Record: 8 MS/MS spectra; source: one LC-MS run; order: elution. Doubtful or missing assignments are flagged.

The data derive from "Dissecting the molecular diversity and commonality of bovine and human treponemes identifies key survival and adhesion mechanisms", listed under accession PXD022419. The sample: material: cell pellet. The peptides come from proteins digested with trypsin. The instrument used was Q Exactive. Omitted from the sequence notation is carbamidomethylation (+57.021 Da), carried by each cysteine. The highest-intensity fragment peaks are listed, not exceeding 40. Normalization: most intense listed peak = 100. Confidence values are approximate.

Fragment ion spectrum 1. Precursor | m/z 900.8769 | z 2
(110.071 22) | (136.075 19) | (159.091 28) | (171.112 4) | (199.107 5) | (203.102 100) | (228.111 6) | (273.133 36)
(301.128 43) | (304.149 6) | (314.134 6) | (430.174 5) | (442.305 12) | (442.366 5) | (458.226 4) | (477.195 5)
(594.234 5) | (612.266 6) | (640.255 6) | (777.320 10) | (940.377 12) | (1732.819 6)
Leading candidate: HYPDTYYWNEQTPS (probable, 90%)
Matched intensity: 86% | Cleavages seen: 5 of 13 | Protein: Pyridoxal phosphate homeostasis protein (HMPREF9195_00073, A0AA87NU72) | Residues: 230-243 | Residues the ladder does not order: H1-Y2, P3-Y6, W8-Q11, P13-S14
Fragment assignments: [(203.102, "y2"), (304.149, "y3"), (301.128, "b2"), (777.320, "b6"), (940.377, "b7"), (273.133, "a2"), (171.112, "internal TP-CO"), (199.107, "internal TP"), (314.134, "internal PDT"), (477.195, "internal YPDT"), (640.255, "internal PDTYY"), (110.071, "imm H"), (136.075, "imm Y"), (159.091, "imm W")]

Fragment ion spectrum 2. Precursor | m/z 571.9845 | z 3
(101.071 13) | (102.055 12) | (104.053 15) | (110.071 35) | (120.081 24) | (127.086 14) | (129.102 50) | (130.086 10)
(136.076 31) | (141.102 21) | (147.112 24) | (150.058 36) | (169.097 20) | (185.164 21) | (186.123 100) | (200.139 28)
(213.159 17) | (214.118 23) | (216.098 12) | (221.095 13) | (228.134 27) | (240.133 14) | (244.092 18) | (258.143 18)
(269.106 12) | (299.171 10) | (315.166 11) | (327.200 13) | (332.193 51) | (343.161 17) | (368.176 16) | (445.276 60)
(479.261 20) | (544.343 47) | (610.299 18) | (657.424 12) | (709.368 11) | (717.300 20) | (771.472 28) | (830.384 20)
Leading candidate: NEEKTDLINIVIGQK (confident, 99%)
Matched intensity: 45% | Cleavages seen: 9 of 14 | Protein: Lipoprotein (HMPREF9195_00144, A0AA87TG13) | Residues: 123-137 | Residues the ladder does not order: N1-E2, E3-D6, G13-Q14
Fragment assignments: [(147.112, "y1"), (332.193, "y3"), (445.276, "y4"), (544.343, "y5"), (657.424, "y6"), (771.472, "y7"), (244.092, "b2"), (717.300, "b6"), (830.384, "b7"), (129.102, "y1-H2O"), (130.086, "y1-NH3"), (258.143, "y2-NH3"), (315.166, "y3-NH3"), (216.098, "a2"), (299.171, "internal IGQ"), (327.200, "internal NIV"), (101.071, "imm Q"), (102.055, "imm E")]

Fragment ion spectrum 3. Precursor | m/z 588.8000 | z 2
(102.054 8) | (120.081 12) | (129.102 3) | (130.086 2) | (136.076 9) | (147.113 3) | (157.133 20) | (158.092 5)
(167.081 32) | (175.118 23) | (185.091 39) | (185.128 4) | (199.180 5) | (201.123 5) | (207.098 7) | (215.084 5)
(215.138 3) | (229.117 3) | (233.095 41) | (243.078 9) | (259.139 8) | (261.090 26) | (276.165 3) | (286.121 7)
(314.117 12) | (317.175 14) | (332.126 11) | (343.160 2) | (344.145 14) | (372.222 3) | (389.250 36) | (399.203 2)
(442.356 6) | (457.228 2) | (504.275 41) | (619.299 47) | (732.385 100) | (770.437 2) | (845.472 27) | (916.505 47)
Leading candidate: EMAILDDLTR (confident, 99%)
Matched intensity: 77% | Cleavages seen: 8 of 9 | Protein: Methyl-accepting chemotaxis protein (HMPREF9195_00228, A0AA87TFH6) | Residues: 640-649 | Residues the ladder does not order: E1-M2
Fragment assignments: [(175.118, "y1"), (276.165, "y2"), (389.250, "y3"), (504.275, "y4"), (619.299, "y5"), (732.385, "y6"), (845.472, "y7"), (916.505, "y8"), (261.090, "b2"), (332.126, "b3"), (158.092, "y1-NH3"), (259.139, "y2-NH3"), (372.222, "y3-NH3"), (243.078, "b2-H2O"), (314.117, "b3-H2O"), (102.054, "a1"), (233.095, "a2"), (157.133, "internal AI-CO"), (185.128, "internal AI"), (201.123, "internal LD-CO"), (215.138, "internal LT"), (229.117, "internal LD"), (344.145, "internal LDD"), (457.228, "internal ILDD")]

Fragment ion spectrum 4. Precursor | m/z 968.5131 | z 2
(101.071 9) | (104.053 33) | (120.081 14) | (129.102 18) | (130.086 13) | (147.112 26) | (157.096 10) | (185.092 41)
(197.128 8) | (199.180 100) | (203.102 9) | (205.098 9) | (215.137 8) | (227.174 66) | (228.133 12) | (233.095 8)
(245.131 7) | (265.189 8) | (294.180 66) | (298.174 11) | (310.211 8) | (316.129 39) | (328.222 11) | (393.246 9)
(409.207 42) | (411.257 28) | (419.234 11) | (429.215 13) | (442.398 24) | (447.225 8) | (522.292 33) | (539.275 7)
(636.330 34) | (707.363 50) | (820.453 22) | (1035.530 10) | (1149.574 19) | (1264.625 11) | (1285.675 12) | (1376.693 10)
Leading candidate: LITTMLNNSQIANIDFK (confident, 99%)
Matched intensity: 82% | Cleavages seen: 12 of 16 | Protein: Flagellar Assembly Protein A N-terminal region domain-containing protein (HMPREF9195_01537, A0AA87NLS8) | Residues: 111-127 | Residues the ladder does not order: T4-M5, L6-N7, S9-Q10
Fragment assignments: [(147.112, "y1"), (294.180, "y2"), (409.207, "y3"), (522.292, "y4"), (636.330, "y5"), (707.363, "y6"), (820.453, "y7"), (1035.530, "y9"), (1149.574, "y10"), (1376.693, "y12"), (227.174, "b2"), (328.222, "b3"), (129.102, "y1-H2O"), (130.086, "y1-NH3"), (310.211, "b3-H2O"), (411.257, "b4-H2O"), (199.180, "a2"), (185.092, "internal TT-H2O"), (197.128, "internal IT-H2O"), (203.102, "internal TT"), (205.098, "internal TM-CO"), (215.137, "internal IT"), (228.133, "internal LN"), (233.095, "internal TM"), (245.131, "internal ML"), (447.225, "internal ITTM"), (101.071, "imm Q"), (104.053, "imm M"), (120.081, "imm F")]

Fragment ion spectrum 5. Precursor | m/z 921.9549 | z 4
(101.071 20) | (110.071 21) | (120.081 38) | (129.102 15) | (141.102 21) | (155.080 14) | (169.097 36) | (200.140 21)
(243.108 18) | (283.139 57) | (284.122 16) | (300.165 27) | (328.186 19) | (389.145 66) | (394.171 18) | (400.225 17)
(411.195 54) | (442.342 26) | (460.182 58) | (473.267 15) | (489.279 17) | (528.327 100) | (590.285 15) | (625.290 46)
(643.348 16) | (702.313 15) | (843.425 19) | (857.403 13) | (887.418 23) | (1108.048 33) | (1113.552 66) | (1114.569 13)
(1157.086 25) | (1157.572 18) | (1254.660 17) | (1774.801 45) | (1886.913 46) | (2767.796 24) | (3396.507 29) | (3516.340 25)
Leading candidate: QYNAIEATAPANQVDVLLFNDFHGNVAEDARPGK (possible, 60%)
Fragment assignments: [(528.327, "y5"), (643.348, "y6"), (843.425, "y8"), (1113.552, "y11"), (887.418, "y16^2"), (1886.913, "y17"), (1157.086, "y21^2"), (590.285, "b5"), (129.102, "y1-H2O"), (389.145, "b3-NH3"), (460.182, "b4-NH3"), (702.313, "b6-NH3"), (101.071, "a1"), (141.102, "internal AP-CO"), (155.080, "internal PG"), (169.097, "internal AP"), (243.108, "internal NQ"), (283.139, "internal PAN"), (328.186, "internal DVL"), (411.195, "internal PANQ"), (625.290, "internal PANQVD"), (110.071, "imm H"), (120.081, "imm F")]

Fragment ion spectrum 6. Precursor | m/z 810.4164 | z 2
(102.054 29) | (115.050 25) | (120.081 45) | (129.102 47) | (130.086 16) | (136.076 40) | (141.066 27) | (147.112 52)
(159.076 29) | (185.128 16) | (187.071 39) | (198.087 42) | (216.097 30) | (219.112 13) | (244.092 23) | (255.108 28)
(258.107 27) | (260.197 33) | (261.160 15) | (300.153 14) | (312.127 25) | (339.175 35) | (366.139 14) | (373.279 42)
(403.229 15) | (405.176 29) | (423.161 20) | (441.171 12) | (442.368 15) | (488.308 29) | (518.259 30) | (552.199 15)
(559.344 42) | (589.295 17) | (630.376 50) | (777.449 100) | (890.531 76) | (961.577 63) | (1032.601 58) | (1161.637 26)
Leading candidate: GGTGGEEAALFAADLLK (confident, 99%)
Matched intensity: 86% | Cleavages seen: 13 of 16 | Protein: Peptide chain release factor 1 (prfA, A0AA87NP85) | Residues: 116-132 | Residues the ladder does not order: G4-E6
Fragment assignments: [(147.112, "y1"), (260.197, "y2"), (373.279, "y3"), (488.308, "y4"), (559.344, "y5"), (630.376, "y6"), (777.449, "y7"), (890.531, "y8"), (961.577, "y9"), (1032.601, "y10"), (1161.637, "y11"), (115.050, "b2"), (216.097, "b3"), (129.102, "y1-H2O"), (130.086, "y1-NH3"), (198.087, "b3-H2O"), (255.108, "b4-H2O"), (312.127, "b5-H2O"), (441.171, "b6-H2O"), (141.066, "internal GT-H2O"), (159.076, "internal GT"), (185.128, "internal AL"), (187.071, "internal GE"), (219.112, "internal FA"), (244.092, "internal GGE"), (258.107, "internal AAD"), (261.160, "internal LF"), (300.153, "internal ADL"), (403.229, "internal AALF"), (405.176, "internal FAAD"), (102.054, "imm E"), (120.081, "imm F")]

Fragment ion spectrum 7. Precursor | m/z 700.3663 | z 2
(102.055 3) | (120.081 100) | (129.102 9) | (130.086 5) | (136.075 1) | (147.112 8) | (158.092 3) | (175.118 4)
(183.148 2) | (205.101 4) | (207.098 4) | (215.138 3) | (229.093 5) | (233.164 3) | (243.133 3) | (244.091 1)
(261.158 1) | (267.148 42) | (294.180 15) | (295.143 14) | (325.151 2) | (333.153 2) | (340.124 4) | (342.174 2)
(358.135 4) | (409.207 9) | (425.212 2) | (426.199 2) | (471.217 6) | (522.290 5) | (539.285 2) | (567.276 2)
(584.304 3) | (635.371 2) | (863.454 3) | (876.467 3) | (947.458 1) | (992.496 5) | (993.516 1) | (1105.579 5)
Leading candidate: FFLENNLIDFK (confident, 99%)
Matched intensity: 87% | Cleavages seen: 8 of 10 | Protein: Ribose/galactose/methyl galactoside import ATP-binding protein (HMPREF9195_01200, A0AA87NM07) | Residues: 62-72 | Residues the ladder does not order: none
Fragment assignments: [(147.112, "y1"), (294.180, "y2"), (409.207, "y3"), (522.290, "y4"), (635.371, "y5"), (863.454, "y7"), (992.496, "y8"), (1105.579, "y9"), (295.143, "b2"), (129.102, "y1-H2O"), (130.086, "y1-NH3"), (267.148, "a2"), (215.138, "internal LE-CO"), (229.093, "internal NN"), (233.164, "internal FL-CO"), (243.133, "internal LE"), (244.091, "internal EN"), (261.158, "internal FL"), (340.124, "internal ENN-H2O"), (342.174, "internal NNL"), (358.135, "internal ENN"), (471.217, "internal LENN"), (102.055, "imm E"), (120.081, "imm F")]

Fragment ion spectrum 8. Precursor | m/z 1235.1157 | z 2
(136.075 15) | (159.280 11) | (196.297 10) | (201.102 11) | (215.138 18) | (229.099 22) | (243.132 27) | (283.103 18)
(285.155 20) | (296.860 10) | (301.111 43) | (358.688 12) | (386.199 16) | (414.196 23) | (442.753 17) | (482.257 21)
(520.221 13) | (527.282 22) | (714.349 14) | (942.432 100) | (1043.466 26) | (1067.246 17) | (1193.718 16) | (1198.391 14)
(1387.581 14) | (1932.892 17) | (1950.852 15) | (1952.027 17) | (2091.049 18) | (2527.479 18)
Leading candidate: IEGNILTLLDGATDTPMYQFEK (probable, 90%)
Matched intensity: 58% | Cleavages seen: 6 of 21 | Protein: DUF5640 domain-containing protein (HMPREF9195_00662, A0AA87TFX7) | Residues: 119-140 | Residues the ladder does not order: I1-E2, G3-N4, L6-D14, P16-M17, Y18-K22
Fragment assignments: [(714.349, "y5"), (942.432, "y7"), (1043.466, "y8"), (243.132, "b2"), (414.196, "b4"), (527.282, "b5"), (215.138, "a2"), (386.199, "a4"), (283.103, "internal EGN-H2O"), (285.155, "internal GNI"), (301.111, "internal EGN"), (520.221, "internal PMYQ"), (136.075, "imm Y")]